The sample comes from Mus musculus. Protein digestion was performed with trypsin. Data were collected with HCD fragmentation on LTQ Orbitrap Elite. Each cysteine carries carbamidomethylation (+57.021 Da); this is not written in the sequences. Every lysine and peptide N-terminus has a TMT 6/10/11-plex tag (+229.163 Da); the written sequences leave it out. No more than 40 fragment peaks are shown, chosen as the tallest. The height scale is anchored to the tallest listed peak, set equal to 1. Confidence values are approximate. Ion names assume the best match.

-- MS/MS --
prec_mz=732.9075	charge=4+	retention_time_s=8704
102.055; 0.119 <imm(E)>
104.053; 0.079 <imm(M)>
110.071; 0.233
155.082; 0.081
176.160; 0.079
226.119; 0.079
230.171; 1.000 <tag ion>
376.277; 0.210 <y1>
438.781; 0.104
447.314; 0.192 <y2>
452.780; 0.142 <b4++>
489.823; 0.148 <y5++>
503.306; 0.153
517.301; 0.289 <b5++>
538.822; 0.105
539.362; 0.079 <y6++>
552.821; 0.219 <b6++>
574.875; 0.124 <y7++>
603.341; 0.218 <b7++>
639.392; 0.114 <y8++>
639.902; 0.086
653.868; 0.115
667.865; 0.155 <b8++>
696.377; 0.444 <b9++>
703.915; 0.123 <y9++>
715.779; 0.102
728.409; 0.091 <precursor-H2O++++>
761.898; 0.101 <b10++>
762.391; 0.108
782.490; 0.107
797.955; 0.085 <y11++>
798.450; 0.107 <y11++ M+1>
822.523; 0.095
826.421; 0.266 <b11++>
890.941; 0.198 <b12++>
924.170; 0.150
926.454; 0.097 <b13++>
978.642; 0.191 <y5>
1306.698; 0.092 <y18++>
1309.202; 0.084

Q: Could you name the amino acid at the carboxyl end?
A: Lysine (K)

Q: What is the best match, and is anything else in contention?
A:
  SKTEEATEGMEEAVSSKAK, very strong

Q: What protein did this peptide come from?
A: Nucleolar RNA helicase 2 (Ddx21, Q9JIK5), residues 38 to 56.